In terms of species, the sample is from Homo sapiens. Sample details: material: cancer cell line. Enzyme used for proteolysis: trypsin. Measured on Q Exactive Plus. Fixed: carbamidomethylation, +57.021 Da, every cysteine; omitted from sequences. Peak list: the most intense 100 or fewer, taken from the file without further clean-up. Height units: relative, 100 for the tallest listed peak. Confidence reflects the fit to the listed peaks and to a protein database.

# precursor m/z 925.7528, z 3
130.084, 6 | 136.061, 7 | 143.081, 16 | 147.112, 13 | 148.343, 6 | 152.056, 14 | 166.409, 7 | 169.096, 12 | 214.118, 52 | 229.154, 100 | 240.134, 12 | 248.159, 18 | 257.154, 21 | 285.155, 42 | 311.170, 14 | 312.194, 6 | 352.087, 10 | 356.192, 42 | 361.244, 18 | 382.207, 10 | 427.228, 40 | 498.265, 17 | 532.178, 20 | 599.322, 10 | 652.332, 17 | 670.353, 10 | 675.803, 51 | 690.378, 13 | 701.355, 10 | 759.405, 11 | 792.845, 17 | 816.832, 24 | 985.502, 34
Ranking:
1. AAAAAAAATM[Oxidation]ALAAPSS[Phospho]PTPES[Phospho]PTMLTK | about even
2. AAAAAAAATM[Oxidation]ALAAPSSPT[Phospho]PES[Phospho]PTMLTK | less likely
3. AAAAAAAATM[Oxidation]ALAAPS[Phospho]SPTPES[Phospho]PTMLTK | less likely
Too few site-determining ions to place the modification firmly.
Species: Homo sapiens
Peaks accounted for, taking the likeliest candidate: 214.118: b3, 675.803: y12-98^2, 356.192: b5, 285.155: b4, 427.228: b6, 985.502: y9-98, 816.832: y14^2, 361.244: y3, 248.159: y2, 652.332: b9-18, 498.265: b7, 143.081: b2, 147.112: y1, 690.378: y6, 169.096: internal AP, 240.134: internal AAP, 759.405: y7-98, 352.087: internal PSS[Phospho], 670.353: b9, 130.084: y1-17